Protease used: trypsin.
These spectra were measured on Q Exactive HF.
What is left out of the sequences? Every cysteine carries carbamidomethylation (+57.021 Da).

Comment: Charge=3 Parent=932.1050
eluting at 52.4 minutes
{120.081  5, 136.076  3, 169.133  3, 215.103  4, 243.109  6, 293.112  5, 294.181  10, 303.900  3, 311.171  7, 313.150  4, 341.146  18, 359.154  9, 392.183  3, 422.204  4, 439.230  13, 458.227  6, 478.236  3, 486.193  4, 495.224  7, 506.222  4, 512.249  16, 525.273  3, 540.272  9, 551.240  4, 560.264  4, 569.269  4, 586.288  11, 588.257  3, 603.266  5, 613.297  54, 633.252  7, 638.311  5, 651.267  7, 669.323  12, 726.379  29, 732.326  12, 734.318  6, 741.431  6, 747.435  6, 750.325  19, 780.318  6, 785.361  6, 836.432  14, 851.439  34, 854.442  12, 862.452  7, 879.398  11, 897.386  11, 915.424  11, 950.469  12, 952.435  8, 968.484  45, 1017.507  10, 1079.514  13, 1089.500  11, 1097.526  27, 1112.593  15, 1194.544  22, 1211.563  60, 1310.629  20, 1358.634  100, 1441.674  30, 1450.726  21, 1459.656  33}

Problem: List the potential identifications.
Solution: VDGSVYEFPVNQTFNENQITW[Dioxidation]FK, 0.90

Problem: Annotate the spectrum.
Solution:
mz,ion
294.181,y2
512.249,y3
613.297,y4
726.379,y5
854.442,y6
968.484,y7
1097.526,y8
1211.563,y9
1358.634,y10
215.103,b2
359.154,b4
458.227,b5
750.325,b7
897.386,b8
495.224,y3-NH3
836.432,y6-H2O
950.469,y7-H2O
1079.514,y8-H2O
1194.544,y9-NH3
1441.674,y11-H2O
785.361,y12-H2O^2
341.146,b4-H2O
603.266,b6-H2O
732.326,b7-H2O
879.398,b8-H2O
243.109,NQ internal
293.112,YE internal
311.171,PVN internal
392.183,VYE internal
439.230,PVNQ internal
486.193,NENQ internal
120.081,imm. F
136.076,imm. Y

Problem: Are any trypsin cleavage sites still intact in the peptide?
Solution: Count: 0.

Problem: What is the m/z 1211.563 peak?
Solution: The peak at m/z 1211.563 is y9: the last 9 residues (NENQITWFK), charge 1+.